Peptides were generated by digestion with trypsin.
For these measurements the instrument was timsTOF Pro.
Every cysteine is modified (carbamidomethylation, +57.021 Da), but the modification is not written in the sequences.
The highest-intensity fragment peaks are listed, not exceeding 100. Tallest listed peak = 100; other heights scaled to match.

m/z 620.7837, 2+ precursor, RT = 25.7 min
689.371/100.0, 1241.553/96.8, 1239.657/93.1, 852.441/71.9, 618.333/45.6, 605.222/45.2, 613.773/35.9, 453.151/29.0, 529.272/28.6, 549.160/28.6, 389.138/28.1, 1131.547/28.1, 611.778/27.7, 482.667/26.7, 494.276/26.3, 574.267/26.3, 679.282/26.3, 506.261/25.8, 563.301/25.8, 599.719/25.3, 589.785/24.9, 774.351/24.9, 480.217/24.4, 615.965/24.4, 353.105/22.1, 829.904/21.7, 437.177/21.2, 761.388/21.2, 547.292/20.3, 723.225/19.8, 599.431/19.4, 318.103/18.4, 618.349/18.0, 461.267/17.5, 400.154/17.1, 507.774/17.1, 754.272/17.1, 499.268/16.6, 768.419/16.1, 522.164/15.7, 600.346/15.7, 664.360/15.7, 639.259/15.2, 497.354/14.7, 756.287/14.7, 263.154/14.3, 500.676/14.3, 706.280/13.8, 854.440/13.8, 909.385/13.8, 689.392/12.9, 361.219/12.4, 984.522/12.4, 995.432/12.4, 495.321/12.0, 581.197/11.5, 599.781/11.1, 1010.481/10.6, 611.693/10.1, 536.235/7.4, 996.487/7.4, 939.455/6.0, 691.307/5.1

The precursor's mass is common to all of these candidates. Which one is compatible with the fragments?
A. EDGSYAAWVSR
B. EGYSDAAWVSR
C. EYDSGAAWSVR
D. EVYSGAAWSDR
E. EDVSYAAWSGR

Candidate A. A count of matched b and y ions gives 7 for A, 4 for B, 4 for C, 1 for D and 1 for E.

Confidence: very high
Assigned peaks:
689.371	y6
852.441	y7
618.333	y5
605.222	b6-18
611.778	precursor-18^2
547.292	y4
361.219	y3
996.487	y9
939.455	y8